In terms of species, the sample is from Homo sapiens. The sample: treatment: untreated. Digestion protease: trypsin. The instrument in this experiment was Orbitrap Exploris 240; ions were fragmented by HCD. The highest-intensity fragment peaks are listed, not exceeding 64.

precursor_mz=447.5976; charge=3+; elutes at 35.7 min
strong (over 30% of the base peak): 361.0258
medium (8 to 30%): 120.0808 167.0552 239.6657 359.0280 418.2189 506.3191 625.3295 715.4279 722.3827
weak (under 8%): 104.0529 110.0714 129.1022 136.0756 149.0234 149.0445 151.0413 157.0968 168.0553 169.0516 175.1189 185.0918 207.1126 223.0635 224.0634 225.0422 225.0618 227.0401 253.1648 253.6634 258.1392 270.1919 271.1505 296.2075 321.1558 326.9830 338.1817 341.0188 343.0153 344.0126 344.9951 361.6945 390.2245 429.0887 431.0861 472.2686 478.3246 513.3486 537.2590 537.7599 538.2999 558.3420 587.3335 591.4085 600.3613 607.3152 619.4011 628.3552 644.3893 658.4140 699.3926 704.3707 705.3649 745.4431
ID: LRVHLPSSIYR
Certainty: near certain
PTMs: none | Formula: C61H101N19O15 | Share of listed intensity explained: 24% | Bond coverage: 7 of 10 | Source protein: Helicase MOV-10 (MOV10, Q9HCE1) | Residues: 567-577 | Organism: Homo sapiens | Stretches of unproven order: L1-R2, V3-H4, S8-I9
Peaks accounted for: 110.0714 = H immonium | 136.0756 = Y immonium | 175.1189 = y1 | 253.1648 = b2-NH3 | 253.6634 = b4^2 | 270.1919 = b2 | 321.1558 = y2-NH3 | 338.1817 = y2 | 361.6945 = y6^2 | 478.3246 = a4 | 506.3191 = b4 | 538.2999 = y4 | 591.4085 = a5 | 607.3152 = y5-H2O | 619.4011 = b5 | 625.3295 = y5 | 704.3707 = y6-H2O | 722.3827 = y6